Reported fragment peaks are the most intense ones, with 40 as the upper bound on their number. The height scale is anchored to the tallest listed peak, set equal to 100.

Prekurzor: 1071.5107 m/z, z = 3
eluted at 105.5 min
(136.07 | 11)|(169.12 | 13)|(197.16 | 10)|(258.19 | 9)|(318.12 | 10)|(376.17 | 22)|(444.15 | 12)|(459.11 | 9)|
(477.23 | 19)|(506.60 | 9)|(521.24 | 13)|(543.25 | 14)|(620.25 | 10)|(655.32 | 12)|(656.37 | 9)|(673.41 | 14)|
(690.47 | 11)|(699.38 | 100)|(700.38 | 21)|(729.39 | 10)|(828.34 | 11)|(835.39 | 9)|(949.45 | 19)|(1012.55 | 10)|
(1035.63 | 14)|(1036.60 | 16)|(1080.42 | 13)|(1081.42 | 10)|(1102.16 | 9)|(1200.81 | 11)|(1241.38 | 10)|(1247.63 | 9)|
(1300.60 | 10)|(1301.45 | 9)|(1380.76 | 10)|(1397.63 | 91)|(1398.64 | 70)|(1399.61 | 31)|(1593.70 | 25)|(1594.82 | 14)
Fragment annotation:
521.24  y4
620.25  y5
835.39  y7
949.45  y8
1080.42  y9
1300.60  y11
1397.63  y12
699.38  y12(2+)
1593.70  y14
1035.63  y18(2+)
729.39  b6
828.34  b7
1012.55  b9
258.19  a2
136.07  immonium Y
1081.42  y9 M+1
1301.45  y11 M+1
1398.64  y12 M+1
1594.82  y14 M+1
What it could be:
1. WVDTQVVLAMPYDTPVPGYMNNTVNTMR | 0.90
PTMs: none
Chemical formula: C142H218N36O43S3
Theoretical neutral mass: 3211.5141 Da
Bond coverage: 12 of 27
Measured neutral mass: 3211.510 Da
Stretches of unproven order: W1-V6, L8-A9, P11-T14, P15-V16, G18-Y19, N22-T23, N25-R28

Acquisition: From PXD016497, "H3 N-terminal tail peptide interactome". The sample was obtained from Xenopus laevis. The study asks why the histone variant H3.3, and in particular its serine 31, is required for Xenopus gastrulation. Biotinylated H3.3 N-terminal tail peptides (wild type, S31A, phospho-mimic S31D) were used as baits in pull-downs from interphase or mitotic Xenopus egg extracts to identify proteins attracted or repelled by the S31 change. Sample conditions: material: egg extract; extract: biotinylated H3.3 N-terminal tail peptide pull-down, streptavidin beads. enzyme=trypsin. Mass spectrometer Orbitrap Fusion, fragmentation HCD. Expect fragment mass errors of up to 0.5 m/z.